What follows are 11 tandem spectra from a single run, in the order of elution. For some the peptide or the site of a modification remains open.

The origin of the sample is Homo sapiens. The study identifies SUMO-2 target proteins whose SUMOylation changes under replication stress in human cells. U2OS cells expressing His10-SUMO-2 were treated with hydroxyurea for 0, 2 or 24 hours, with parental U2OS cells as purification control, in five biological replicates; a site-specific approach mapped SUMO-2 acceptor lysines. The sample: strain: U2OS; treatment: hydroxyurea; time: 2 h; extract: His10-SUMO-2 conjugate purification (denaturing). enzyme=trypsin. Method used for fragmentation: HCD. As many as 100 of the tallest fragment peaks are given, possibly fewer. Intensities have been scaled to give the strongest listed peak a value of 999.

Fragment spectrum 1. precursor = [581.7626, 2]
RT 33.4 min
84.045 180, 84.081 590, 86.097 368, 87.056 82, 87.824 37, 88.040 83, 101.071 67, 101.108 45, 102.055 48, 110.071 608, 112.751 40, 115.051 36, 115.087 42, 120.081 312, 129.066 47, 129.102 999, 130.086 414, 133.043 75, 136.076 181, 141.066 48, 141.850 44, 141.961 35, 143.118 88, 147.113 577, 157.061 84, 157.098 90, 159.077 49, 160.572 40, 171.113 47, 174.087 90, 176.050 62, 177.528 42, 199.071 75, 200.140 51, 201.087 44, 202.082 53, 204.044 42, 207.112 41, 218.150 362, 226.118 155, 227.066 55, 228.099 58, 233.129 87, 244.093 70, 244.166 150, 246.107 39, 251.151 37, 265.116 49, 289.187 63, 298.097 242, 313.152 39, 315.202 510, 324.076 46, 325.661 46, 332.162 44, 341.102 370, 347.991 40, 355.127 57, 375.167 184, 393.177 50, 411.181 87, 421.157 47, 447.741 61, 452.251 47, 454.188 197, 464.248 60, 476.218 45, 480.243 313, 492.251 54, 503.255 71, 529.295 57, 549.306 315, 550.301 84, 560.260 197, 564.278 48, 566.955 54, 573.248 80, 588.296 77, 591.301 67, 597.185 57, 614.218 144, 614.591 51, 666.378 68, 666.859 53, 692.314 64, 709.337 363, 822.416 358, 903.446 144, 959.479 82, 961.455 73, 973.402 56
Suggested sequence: [+43.0058]-C[+57.0215]HLC[+57.0215]PYAAK
Probability correct: 99%
Modified residues: carbamylation on the N-terminus, carbamidomethylation on C1 and carbamidomethylation on C4
Ion assignments: 84.081 immonium K-NH3 | 86.097 immonium L/I | 101.108 immonium K | 110.071 immonium H | 129.102 y(1)-H2O | 130.086 y(1)-NH3 | 133.043 immonium C(cam) | 136.076 immonium Y | 147.113 y(1) | 176.050 a(1) | 200.140 y(2)-H2O | 204.044 b(1) | 218.150 y(2) | 251.151 internal-HL | 289.187 y(3) | 332.162 internal-PYA | 341.102 b(2) | 411.181 internal-HLC[+57.0215] | 421.157 internal-C[+57.0215]PY | 452.251 y(4) | 454.188 b(3) | 480.243 y(8)^2 | 549.306 y(5) | 573.248 precursor-NH3^2 | 614.218 b(4) | 692.314 y(6)-NH3 | 709.337 y(6) | 822.416 y(7) | 959.479 y(8)

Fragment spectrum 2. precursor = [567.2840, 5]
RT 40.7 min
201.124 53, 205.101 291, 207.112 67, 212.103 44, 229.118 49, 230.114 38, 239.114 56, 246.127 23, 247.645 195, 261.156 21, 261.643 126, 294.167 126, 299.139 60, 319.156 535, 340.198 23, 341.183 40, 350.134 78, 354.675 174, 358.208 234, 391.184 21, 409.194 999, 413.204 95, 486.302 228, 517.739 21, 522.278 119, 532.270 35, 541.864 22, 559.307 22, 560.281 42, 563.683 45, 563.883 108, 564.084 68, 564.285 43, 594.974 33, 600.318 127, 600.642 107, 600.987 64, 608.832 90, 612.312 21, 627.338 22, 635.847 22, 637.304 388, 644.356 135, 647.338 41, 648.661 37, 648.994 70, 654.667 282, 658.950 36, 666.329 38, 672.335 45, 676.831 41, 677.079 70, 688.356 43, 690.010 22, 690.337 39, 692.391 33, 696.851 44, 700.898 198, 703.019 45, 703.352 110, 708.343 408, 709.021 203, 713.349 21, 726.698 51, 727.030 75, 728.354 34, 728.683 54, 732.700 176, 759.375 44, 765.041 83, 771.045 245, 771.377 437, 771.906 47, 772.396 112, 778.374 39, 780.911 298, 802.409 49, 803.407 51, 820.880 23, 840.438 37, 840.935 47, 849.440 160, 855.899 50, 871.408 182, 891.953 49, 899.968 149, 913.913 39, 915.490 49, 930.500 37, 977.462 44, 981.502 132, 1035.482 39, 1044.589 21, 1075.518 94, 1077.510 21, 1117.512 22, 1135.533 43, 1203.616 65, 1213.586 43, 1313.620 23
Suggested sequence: RHDIDAYYTHC[+57.0215]LAASRTISDKPNK
Probability correct: 99%
Modified residues: carbamidomethylation on C11
Ion assignments: 201.124 internal-IS | 205.101 b(3)^2 | 212.103 internal-PN | 229.118 internal-DI | 230.114 internal-AAS | 239.114 internal-TH | 261.156 y(2) | 261.643 b(4)^2 | 294.167 b(2) | 319.156 b(5)^2 | 340.198 y(3)-H2O | 341.183 y(3)-NH3 | 350.134 internal-DAY | 354.675 b(6)^2 | 358.208 y(3) | 391.184 b(3)-H2O | 409.194 b(3) | 486.302 y(4) | 517.739 b(8)^2 | 522.278 b(4) | 563.683 precursor-H2O^5 | 563.883 precursor-NH3^5 | 564.084 precursor-NH3^5 isotope | 564.285 precursor-NH3^5 2nd isotope | 600.318 y(16)^3 | 608.832 y(11)^2 | 635.847 y(12)-NH3^2 | 637.304 b(5) | 644.356 y(12)^2 | 654.667 y(17)^3 | 688.356 y(6) | 690.337 b(6)-H2O | 700.898 y(13)^2 | 708.343 b(6) | 709.021 y(18)^3 | 732.700 y(19)^3 | 771.045 y(20)^3 | 771.377 y(20)^3 isotope | 771.906 y(14)-H2O^2 | 772.396 y(14)-NH3^2 | 780.911 y(14)^2 | 840.438 y(15)-H2O^2 | 840.935 y(15)-NH3^2 | 849.440 y(15)^2 | 871.408 b(7) | 899.968 y(16)^2 | 981.502 y(17)^2 | 1117.512 b(9)-H2O

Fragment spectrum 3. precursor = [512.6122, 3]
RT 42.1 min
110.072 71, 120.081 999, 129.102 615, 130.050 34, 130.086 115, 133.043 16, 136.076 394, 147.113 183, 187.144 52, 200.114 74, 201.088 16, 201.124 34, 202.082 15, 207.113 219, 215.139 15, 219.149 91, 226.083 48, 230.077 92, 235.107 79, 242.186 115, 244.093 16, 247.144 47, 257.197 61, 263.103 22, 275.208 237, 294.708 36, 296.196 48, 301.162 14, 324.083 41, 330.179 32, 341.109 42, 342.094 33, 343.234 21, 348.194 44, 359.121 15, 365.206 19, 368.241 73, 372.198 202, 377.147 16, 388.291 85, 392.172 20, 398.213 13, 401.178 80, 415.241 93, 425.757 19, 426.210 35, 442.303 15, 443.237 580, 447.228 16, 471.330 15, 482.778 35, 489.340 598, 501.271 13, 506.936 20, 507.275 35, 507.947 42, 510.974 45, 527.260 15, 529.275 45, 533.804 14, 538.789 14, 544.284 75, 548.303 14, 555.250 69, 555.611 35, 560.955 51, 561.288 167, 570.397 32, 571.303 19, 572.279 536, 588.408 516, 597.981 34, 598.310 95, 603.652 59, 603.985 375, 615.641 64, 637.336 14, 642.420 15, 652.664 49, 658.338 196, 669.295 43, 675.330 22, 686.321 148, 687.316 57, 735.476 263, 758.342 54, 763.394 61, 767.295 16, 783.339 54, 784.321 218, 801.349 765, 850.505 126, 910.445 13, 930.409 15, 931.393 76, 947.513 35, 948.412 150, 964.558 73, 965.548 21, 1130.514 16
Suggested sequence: [+43.0058]-RTAAENDFVTLKK
Probability correct: 99%
Modified residues: carbamylation on the N-terminus
Ion assignments: 120.081 immonium F | 129.102 y(1)-H2O | 130.086 y(1)-NH3 | 147.113 y(1) | 187.144 internal-TL-CO | 200.114 b(1) | 201.088 internal-AE | 201.124 internal-VT | 202.082 internal-ND-CO | 215.139 internal-TL | 219.149 internal-FV-CO | 226.083 internal-EN-H2O | 230.077 internal-ND | 235.107 internal-DF-CO | 242.186 internal-LK | 244.093 internal-EN | 247.144 internal-FV | 257.197 y(2)-H2O | 263.103 internal-DF | 275.208 y(2) | 294.708 y(5)^2 | 301.162 b(2) | 330.179 internal-FVT-H2O | 341.109 internal-END-H2O | 343.234 internal-TLK | 348.194 internal-FVT | 359.121 internal-END | 368.241 y(6)^2 | 372.198 b(3) | 377.147 internal-NDF | 388.291 y(3) | 392.172 b(7)-H2O^2 | 401.178 b(7)^2 | 415.241 a(4) | 425.757 y(7)^2 | 426.210 b(4)-NH3 | 442.303 internal-VTLK | 443.237 b(4) | 471.330 y(4)-H2O | 482.778 y(8)^2 | 489.340 y(4) | 506.936 precursor-NH3^3 | 507.275 precursor-NH3^3 isotope | 538.789 y(9)-NH3^2 | 544.284 a(5) | 555.250 b(5)-NH3 | 570.397 y(5)-H2O | 572.279 b(5) | 588.408 y(5) | 669.295 b(6)-NH3 | 686.321 b(6) | 735.476 y(6) | 783.339 b(7)-H2O | 784.321 b(7)-NH3 | 801.349 b(7) | 850.505 y(7) | 930.409 b(8)-H2O | 931.393 b(8)-NH3 | 947.513 y(8)-NH3 | 948.412 b(8) | 1130.514 b(10)-H2O

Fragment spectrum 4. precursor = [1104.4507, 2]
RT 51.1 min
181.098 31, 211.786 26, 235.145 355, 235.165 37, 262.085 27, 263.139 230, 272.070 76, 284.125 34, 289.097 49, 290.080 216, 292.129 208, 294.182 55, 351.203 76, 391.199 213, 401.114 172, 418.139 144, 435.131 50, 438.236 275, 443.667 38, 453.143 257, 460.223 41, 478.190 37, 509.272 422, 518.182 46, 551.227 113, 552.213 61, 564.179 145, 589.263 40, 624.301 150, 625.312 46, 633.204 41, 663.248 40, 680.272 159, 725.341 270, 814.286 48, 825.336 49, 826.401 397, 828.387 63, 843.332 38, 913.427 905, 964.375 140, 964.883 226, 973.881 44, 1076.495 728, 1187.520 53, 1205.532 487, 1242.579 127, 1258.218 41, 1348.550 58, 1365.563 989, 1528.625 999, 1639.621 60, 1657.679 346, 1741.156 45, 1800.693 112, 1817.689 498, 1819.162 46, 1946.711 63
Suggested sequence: VYQC[+57.0215]EYC[+57.0215]EYSTTDASGFK
Probability correct: 99%
Modified residues: carbamidomethylation on C4 and carbamidomethylation on C7
Ion assignments: 235.145 a(2) | 262.085 internal-C[+57.0215]E-CO | 263.139 b(2) | 272.070 internal-C[+57.0215]E-H2O | 289.097 internal-QC[+57.0215] | 290.080 internal-C[+57.0215]E | 292.129 internal-YQ | 294.182 y(2) | 351.203 y(3) | 391.199 b(3) | 418.139 internal-QC[+57.0215]E | 435.131 internal-C[+57.0215]EY-H2O | 438.236 y(4) | 453.143 internal-C[+57.0215]EY | 509.272 y(5) | 551.227 b(4) | 624.301 y(6) | 663.248 b(5)-NH3 | 680.272 b(5) | 725.341 y(7) | 826.401 y(8) | 843.332 b(6) | 913.427 y(9) | 964.375 y(16)-H2O^2 | 964.883 y(16)-NH3^2 | 1076.495 y(10) | 1187.520 y(11)-H2O | 1205.532 y(11) | 1348.550 y(12)-NH3 | 1365.563 y(12) | 1528.625 y(13) | 1657.679 y(14) | 1800.693 y(15)-NH3 | 1817.689 y(15)

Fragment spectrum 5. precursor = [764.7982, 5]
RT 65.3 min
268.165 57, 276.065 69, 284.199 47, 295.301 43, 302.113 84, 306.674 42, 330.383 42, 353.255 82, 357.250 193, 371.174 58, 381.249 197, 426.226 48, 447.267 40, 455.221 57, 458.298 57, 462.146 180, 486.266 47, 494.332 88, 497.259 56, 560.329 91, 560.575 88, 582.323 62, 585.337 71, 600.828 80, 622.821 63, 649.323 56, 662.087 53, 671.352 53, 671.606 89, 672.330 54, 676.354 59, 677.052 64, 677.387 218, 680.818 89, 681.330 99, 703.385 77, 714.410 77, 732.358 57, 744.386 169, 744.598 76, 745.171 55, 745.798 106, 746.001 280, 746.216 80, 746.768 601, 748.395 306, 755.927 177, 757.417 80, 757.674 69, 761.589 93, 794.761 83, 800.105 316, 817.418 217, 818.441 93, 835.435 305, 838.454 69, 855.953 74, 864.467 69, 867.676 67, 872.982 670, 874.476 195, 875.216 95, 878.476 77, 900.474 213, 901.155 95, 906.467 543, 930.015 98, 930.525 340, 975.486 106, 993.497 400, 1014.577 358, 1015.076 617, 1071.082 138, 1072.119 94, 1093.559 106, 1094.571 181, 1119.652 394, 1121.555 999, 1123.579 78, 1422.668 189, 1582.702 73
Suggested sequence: SEIRVYSASQWDC[+57.0215]PLGLIPHPHRHFQHLTPIK
Probability correct: 99%
Modified residues: carbamidomethylation on C13
Ion assignments: 268.165 internal-PLG | 276.065 internal-DC[+57.0215] | 284.199 internal-LGL | 302.113 internal-WD | 357.250 y(3) | 371.174 internal-C[+57.0215]PL | 381.249 internal-PLGL | 458.298 y(4) | 462.146 internal-WDC[+57.0215] | 486.266 b(4) | 494.332 internal-PLGLI | 497.259 b(9)^2 | 582.323 y(14)^3 | 585.337 b(5) | 714.410 y(18)^3 | 746.768 y(19)^3 | 748.395 b(6) | 755.927 y(12)^2 | 800.105 y(20)^3 | 817.418 b(7)-H2O | 835.435 b(7) | 838.454 y(21)^3 | 864.467 y(14)-NH3^2 | 872.982 y(14)^2 | 878.476 a(8) | 900.474 y(22)^3 | 906.467 b(8) | 975.486 b(9)-H2O | 993.497 b(9) | 1014.577 y(17)^2 | 1015.076 y(17)^2 isotope | 1093.559 a(10) | 1119.652 y(19)^2 | 1121.555 b(10) | 1422.668 b(12) | 1582.702 b(13)

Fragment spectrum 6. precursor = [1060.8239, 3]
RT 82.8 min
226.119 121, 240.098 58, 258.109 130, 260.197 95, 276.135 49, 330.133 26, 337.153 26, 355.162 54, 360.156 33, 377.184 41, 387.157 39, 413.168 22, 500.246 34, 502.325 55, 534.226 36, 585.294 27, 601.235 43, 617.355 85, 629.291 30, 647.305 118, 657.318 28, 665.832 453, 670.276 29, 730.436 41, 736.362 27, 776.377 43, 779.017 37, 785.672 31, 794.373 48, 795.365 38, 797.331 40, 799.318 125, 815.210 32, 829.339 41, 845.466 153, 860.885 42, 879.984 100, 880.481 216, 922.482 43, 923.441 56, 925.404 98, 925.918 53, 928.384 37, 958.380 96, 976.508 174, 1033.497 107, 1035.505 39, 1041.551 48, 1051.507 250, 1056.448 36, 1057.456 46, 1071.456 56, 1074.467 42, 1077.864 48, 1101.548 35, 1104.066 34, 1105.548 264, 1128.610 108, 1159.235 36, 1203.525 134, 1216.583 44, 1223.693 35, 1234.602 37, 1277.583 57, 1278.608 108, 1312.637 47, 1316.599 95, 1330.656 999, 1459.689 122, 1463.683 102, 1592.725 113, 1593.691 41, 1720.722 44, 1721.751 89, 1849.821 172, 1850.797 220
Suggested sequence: FGAEELFKEPEGEEQEPQEMDIDEILK selected as M+1
Probability correct: 80%
Could also be: FGAEELFKEPEGEEQ[+0.9840]EPQEMDIDEILK, probability 10%
Ion assignments, assuming the first: 226.119 internal-PQ | 240.098 internal-EQ-H2O | 258.109 internal-EQ | 260.197 y(2) | 276.135 b(3) | 330.133 internal-AEE | 337.153 internal-QEP-H2O | 355.162 internal-QEP | 413.168 internal-EPEG | 502.325 y(4) | 534.226 b(5) | 617.355 y(5) | 629.291 b(6)-H2O | 647.305 b(6) | 657.318 y(11)-NH3^2 | 665.832 y(11)^2 | 730.436 y(6) | 776.377 b(7)-H2O | 794.373 b(7) | 845.466 y(7) | 860.885 b(15)^2 | 922.482 b(8) | 923.441 y(15)^2 | 925.404 b(16)^2 | 976.508 y(8) | 1033.497 b(9)-H2O | 1051.507 b(9) | 1105.548 y(9) | 1216.583 y(10)-NH3 | 1277.583 b(11) | 1312.637 y(11)-H2O | 1316.599 b(12)-H2O | 1330.656 y(11) | 1459.689 y(12) | 1463.683 b(13) | 1592.725 b(14) | 1849.821 b(16)

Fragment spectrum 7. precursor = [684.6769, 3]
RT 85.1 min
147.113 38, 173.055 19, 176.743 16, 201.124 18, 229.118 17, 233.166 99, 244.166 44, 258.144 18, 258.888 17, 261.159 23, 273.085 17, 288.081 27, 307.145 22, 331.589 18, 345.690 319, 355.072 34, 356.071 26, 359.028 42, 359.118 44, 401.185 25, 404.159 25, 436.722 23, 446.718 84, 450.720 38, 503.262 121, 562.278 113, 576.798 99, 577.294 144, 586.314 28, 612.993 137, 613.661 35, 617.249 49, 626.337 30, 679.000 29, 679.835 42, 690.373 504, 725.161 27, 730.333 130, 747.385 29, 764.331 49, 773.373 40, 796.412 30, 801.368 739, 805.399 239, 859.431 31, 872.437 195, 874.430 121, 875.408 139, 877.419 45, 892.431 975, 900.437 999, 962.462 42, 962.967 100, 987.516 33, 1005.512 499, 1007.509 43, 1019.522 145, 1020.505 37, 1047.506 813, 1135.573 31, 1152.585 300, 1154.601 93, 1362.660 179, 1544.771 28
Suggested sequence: [+43.0058]-GDGMRGLAVFISDIRNC[+57.0215]K
Probability correct: 99%
Modified residues: carbamylation on the N-terminus and carbamidomethylation on C17
Ion assignments: 147.113 y(1) | 173.055 internal-DG | 201.124 internal-IS | 229.118 internal-DI | 233.166 internal-FI-CO | 261.159 internal-FI | 273.085 b(3) | 307.145 y(2) | 345.690 y(5)^2 | 401.185 b(8)^2 | 404.159 y(3)-NH3 | 446.718 y(7)^2 | 450.720 b(9)^2 | 503.262 y(8)^2 | 576.798 y(9)^2 | 577.294 y(4) | 612.993 y(16)^3 | 617.249 b(6) | 626.337 y(10)^2 | 679.000 precursor-NH3^3 | 690.373 y(5) | 730.333 b(7) | 773.373 a(8) | 801.368 b(8) | 805.399 y(6) | 872.437 a(9) | 874.430 y(7)-H2O | 875.408 y(7)-NH3 | 892.431 y(7) | 900.437 b(9) | 987.516 y(8)-H2O | 1005.512 y(8) | 1047.506 b(10) | 1135.573 y(9)-NH3 | 1152.585 y(9) | 1362.660 b(13)

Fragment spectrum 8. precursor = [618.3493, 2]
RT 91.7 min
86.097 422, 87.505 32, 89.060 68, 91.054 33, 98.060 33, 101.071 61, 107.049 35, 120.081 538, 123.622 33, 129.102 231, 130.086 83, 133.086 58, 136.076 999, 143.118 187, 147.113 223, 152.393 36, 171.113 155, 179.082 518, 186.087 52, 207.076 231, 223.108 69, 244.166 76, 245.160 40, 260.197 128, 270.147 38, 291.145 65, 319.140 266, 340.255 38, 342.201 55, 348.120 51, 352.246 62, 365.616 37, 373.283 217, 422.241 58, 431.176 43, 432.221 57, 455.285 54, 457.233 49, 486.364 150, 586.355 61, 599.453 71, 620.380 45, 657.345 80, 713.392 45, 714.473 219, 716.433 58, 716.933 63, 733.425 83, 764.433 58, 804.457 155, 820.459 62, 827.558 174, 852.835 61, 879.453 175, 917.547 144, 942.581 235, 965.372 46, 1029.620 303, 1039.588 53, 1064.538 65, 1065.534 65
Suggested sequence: [+43.0058]-YSDIDIILLK
Probability correct: 99%
Modified residues: carbamylation on the N-terminus
Ion assignments: 86.097 immonium L/I | 129.102 y(1)-H2O | 130.086 y(1)-NH3 | 136.076 immonium Y | 147.113 y(1) | 179.082 a(1) | 207.076 b(1) | 260.197 y(2) | 342.201 internal-IDI | 373.283 y(3) | 431.176 internal-SDID | 455.285 internal-IDII | 486.364 y(4) | 599.453 y(5) | 714.473 y(6) | 827.558 y(7) | 942.581 y(8) | 1029.620 y(9)

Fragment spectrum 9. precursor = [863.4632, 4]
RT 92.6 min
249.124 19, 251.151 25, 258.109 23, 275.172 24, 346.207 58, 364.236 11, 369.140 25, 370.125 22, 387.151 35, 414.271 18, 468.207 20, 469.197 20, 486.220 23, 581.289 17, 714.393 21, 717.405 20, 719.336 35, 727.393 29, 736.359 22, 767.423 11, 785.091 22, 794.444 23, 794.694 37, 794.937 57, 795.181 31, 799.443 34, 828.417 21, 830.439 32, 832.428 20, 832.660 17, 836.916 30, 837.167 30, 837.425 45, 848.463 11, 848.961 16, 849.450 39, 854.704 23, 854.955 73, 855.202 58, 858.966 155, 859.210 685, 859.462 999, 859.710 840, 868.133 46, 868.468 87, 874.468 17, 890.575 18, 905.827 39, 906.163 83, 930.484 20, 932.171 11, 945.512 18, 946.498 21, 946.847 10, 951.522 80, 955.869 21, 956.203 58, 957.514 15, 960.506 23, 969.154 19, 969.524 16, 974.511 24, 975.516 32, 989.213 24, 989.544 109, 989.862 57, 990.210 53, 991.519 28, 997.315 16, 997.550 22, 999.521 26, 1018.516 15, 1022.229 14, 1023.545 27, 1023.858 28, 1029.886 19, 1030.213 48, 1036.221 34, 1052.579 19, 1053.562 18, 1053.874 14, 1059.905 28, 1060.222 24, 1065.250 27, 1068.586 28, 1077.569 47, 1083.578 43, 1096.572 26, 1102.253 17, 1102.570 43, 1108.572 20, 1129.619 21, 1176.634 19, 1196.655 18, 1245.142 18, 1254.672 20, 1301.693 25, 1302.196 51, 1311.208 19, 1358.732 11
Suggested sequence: QEEVLHILHGLGWTLRDYVRGYILQDAAGK
Probability correct: 90%
Modified residues: none
Ion assignments: 258.109 b(2) | 275.172 y(3) | 346.207 y(4) | 364.236 internal-LHI | 369.140 b(3)-H2O | 370.125 b(3)-NH3 | 387.151 b(3) | 468.207 b(4)-H2O | 469.197 b(4)-NH3 | 486.220 b(4) | 581.289 b(5)-H2O | 719.336 b(6)-NH3 | 727.393 y(13)^2 | 736.359 b(6) | 830.439 y(22)^3 | 832.428 b(7)-NH3 | 849.450 b(7) | 854.955 b(15)-H2O^2 | 858.966 precursor-H2O^4 | 859.210 precursor-NH3^4 | 859.462 precursor-NH3^4 isotope | 859.710 precursor-NH3^4 2nd isotope | 868.133 y(23)^3 | 868.468 y(23)^3 isotope | 905.827 y(24)^3 | 906.163 y(24)^3 isotope | 945.512 b(8)-NH3 | 951.522 y(25)^3 | 960.506 y(9)-H2O | 989.213 y(26)^3 | 997.550 b(25)^3 | 999.521 b(17)^2 | 1018.516 y(10)-NH3 | 1022.229 y(27)^3 | 1065.250 y(28)^3 | 1102.253 b(29)^3 | 1176.634 y(21)^2 | 1245.142 y(22)^2 | 1301.693 y(23)^2 | 1302.196 y(23)^2 isotope

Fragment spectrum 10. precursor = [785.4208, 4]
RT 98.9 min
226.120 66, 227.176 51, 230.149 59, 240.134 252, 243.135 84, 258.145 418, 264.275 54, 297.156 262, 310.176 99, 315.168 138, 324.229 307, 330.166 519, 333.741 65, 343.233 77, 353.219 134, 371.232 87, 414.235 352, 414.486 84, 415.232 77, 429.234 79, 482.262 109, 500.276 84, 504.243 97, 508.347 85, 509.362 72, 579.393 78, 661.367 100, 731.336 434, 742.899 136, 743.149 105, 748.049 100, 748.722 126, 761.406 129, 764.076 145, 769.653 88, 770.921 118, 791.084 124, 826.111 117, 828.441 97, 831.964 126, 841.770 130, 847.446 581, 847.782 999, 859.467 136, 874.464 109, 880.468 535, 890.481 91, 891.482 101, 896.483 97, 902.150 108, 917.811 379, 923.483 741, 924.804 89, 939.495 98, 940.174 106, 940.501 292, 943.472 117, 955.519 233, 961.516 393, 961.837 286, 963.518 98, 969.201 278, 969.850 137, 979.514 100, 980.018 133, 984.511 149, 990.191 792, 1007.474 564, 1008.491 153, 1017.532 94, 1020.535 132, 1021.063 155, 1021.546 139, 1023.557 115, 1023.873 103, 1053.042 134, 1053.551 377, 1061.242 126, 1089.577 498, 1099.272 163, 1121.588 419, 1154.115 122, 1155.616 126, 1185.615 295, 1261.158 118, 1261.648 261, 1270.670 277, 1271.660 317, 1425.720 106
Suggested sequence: AVSLEVGLQHFLSFLSSM[+15.9949]RRPILAC[+57.0215]YK
Probability correct: 90%
Modified residues: oxidation on M18 and carbamidomethylation on C25
Ion assignments: 230.149 a(3) | 240.134 b(3)-H2O | 258.145 b(3) | 310.176 y(2) | 324.229 internal-PIL | 330.166 internal-SLE | 343.233 a(4) | 353.219 b(4)-H2O | 371.232 b(4) | 429.234 internal-VSLE | 482.262 b(5)-H2O | 500.276 b(5) | 748.049 y(18)^3 | 828.441 y(20)^3 | 847.446 y(21)^3 | 847.782 y(21)^3 isotope | 880.468 y(22)^3 | 890.481 b(24)^3 | 923.483 y(23)^3 | 979.514 y(16)^2 | 980.018 y(16)^2 isotope | 990.191 y(25)^3 | 1017.532 b(10)-NH3 | 1053.042 y(17)^2 | 1089.577 y(18)-CH4SO^2 | 1121.588 y(18)^2 | 1185.615 y(19)^2 | 1261.648 y(21)-H2O^2 | 1270.670 y(21)^2

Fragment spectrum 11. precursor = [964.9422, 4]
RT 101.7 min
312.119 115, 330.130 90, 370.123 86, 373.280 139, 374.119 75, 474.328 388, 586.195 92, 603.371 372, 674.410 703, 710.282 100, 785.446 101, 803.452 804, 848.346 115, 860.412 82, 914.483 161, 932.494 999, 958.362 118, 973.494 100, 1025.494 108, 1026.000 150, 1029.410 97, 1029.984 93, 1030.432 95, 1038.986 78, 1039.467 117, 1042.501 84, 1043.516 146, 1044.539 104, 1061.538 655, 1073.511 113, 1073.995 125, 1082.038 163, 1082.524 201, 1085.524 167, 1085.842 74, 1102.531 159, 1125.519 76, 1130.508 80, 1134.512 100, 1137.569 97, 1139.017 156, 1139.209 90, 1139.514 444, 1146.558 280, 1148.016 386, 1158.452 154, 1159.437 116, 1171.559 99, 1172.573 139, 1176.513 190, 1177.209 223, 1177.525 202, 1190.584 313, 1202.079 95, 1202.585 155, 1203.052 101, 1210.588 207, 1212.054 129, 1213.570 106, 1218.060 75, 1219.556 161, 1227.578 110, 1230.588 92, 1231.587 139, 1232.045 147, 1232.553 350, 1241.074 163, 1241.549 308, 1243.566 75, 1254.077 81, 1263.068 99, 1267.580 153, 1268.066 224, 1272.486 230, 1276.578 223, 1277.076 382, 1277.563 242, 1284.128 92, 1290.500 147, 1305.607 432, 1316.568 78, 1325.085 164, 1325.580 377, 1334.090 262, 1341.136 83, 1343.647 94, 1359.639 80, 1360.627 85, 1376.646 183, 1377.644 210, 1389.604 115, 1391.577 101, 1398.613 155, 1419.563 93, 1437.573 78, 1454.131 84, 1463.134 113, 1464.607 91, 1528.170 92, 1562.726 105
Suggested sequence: EAENC[+57.0215]ESRAENFQELLRSMWADEEEEAETLLK
Probability correct: 99%
Modified residues: carbamidomethylation on C5
Ion assignments: 312.119 b(3)-H2O | 330.130 b(3) | 373.280 y(3) | 374.119 internal-DEE | 474.328 y(4) | 586.195 b(5)-H2O | 603.371 y(5) | 674.410 y(6) | 710.282 b(12)-H2O^2 | 785.446 y(7)-H2O | 803.452 y(7) | 914.483 y(8)-H2O | 932.494 y(8) | 958.362 b(8)-H2O | 1025.494 y(17)^2 | 1026.000 y(17)^2 isotope | 1029.410 b(9)-H2O | 1038.986 b(17)^2 | 1043.516 y(9)-H2O | 1061.538 y(9) | 1073.511 y(18)-NH3^2 | 1082.038 y(18)^2 | 1139.017 b(19)-H2O^2 | 1146.558 y(19)^2 | 1148.016 b(19)^2 | 1158.452 b(10)-H2O | 1159.437 b(10)-NH3 | 1172.573 y(10)-H2O | 1190.584 y(10) | 1202.079 y(20)-NH3^2 | 1202.585 y(20)-NH3^2 isotope | 1210.588 y(20)^2 | 1219.556 y(30)^3 | 1232.045 b(20)-H2O^2 | 1232.553 b(20)-NH3^2 | 1267.580 b(21)-H2O^2 | 1268.066 b(21)-NH3^2 | 1272.486 b(11)-H2O | 1276.578 b(21)^2 | 1277.076 b(21)^2 isotope | 1284.128 y(21)^2 | 1290.500 b(11) | 1305.607 y(11) | 1325.085 b(22)-H2O^2 | 1325.580 b(22)-NH3^2 | 1334.090 b(22)^2 | 1341.136 y(22)^2 | 1376.646 y(12) | 1377.644 y(12) isotope | 1389.604 b(23)-H2O^2 | 1398.613 b(23)^2 | 1419.563 b(12)-H2O | 1437.573 b(12) | 1454.131 b(24)-H2O^2 | 1463.134 b(24)^2 | 1562.726 y(13)